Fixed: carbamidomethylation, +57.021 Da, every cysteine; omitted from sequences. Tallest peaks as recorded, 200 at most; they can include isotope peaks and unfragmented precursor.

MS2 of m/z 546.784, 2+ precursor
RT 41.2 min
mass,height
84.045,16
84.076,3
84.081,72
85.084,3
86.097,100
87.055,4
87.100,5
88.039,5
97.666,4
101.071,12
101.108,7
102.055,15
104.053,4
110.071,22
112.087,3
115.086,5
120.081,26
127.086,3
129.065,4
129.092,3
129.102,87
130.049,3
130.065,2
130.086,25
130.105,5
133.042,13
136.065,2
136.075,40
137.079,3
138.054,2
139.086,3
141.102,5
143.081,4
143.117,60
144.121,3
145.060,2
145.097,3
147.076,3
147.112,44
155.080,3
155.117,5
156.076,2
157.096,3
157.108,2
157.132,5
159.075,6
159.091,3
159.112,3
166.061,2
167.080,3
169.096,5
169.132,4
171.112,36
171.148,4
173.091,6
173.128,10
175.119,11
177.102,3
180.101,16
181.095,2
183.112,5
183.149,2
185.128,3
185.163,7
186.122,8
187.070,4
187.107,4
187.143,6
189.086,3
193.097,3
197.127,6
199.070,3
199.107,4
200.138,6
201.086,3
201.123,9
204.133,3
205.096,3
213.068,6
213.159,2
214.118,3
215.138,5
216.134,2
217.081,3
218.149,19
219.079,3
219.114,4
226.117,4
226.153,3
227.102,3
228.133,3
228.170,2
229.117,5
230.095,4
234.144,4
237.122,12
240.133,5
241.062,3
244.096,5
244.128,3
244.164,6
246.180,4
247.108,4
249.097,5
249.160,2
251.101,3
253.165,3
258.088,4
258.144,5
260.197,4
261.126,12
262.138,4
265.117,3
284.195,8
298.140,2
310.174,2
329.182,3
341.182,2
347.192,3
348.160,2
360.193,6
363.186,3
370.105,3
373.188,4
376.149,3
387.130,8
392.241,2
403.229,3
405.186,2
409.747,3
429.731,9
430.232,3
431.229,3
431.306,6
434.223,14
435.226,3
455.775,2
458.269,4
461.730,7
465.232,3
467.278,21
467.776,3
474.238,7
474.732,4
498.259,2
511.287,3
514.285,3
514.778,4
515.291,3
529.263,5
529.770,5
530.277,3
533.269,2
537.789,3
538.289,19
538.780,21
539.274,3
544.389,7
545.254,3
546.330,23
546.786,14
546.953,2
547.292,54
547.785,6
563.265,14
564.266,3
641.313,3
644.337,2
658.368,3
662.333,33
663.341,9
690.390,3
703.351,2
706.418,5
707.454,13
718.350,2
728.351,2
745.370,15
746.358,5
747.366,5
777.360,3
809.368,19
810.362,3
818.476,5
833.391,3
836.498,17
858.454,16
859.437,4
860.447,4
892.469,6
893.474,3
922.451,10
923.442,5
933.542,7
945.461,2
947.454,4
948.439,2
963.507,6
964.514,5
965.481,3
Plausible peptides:
1. AVLM(ox)VESEAK (prob. 99%)
Monoisotopic mass: 1091.5533 Da
Precursor neutral mass: 1091.553 Da
Residues whose order the peaks leave open: A1-V2
What each peak is: imm E-H2O 84.045 | imm K-NH3 84.081 | imm K-NH3+i 85.084 | imm L/I 86.097 | imm L/I+i 87.100 | imm K 101.108 | imm E 102.055 | imm M 104.053 | y1-H2O 129.102 | y1-NH3 130.086 | a2 143.117 | a2+i 144.121 | y1 147.112 | b2 171.112 | y2-H2O 200.138 | y2-NH3 201.123 | y2 218.149 | b3 284.195 | y3-H2O 329.182 | y3 347.192 | VLM(ox) internal 360.193 | y7-CH4SO²⁺ 373.188 | M(ox)VE internal 376.149 | y7²⁺ 405.186 | y8-CH4SO²⁺ 429.731 | y8-CH4SO²⁺+i 430.232 | b4 431.229 | y4 434.223 | y4+i 435.226 | y8²⁺ 461.730 | y5 563.265 | y5+i 564.266 | y6 662.333 | y6+i 663.341 | y7-CH4SO 745.370 | y7 809.368 | y8-CH4SO 858.454 | y8 922.451

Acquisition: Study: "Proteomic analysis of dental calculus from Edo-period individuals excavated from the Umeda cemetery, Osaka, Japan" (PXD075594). Sample conditions: organism: Homo sapiens; material: dental calculus (archaeological). Enzymatic digestion was performed using trypsin. MS/MS on Q Exactive Plus, fragmentation by HCD.